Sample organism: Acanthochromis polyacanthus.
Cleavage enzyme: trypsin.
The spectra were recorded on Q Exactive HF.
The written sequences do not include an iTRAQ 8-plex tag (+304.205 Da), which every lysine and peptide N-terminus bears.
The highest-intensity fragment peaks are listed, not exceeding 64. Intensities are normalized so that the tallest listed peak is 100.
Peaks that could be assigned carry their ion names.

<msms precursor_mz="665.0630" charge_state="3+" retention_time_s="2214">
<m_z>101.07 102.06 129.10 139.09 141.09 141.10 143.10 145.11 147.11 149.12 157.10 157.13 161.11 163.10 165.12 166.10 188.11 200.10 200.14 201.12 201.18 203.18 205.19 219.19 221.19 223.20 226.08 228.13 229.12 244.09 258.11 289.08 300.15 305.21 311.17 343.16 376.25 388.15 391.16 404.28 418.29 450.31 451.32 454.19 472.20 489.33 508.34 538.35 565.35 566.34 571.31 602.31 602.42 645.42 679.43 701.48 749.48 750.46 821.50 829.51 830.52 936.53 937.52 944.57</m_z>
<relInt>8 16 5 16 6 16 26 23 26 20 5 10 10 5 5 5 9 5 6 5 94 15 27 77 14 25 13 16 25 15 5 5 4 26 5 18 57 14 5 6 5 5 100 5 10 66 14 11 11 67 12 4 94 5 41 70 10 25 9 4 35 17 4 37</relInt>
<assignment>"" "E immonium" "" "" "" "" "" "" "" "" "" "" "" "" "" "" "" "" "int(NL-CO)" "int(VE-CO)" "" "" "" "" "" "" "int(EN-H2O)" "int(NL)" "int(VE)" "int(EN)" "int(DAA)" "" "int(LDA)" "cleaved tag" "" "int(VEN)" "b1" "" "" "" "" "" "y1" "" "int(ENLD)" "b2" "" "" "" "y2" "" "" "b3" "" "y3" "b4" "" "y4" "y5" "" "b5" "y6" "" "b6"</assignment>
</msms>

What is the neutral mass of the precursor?
1992.167 Da = 3 × (m/z − 1.00728).

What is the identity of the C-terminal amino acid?
Lysine (K).

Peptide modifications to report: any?
None.

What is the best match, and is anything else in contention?
* AILVENLDAALDK (0.99)

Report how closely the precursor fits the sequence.
Calculated m/z 665.0645 implies an error of -2.3 ppm.

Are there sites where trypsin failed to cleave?
Zero missed sites.

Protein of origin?
Epoxide hydrolase 2, cytoplasmic (A0A3Q1GP77), residues 146 to 158.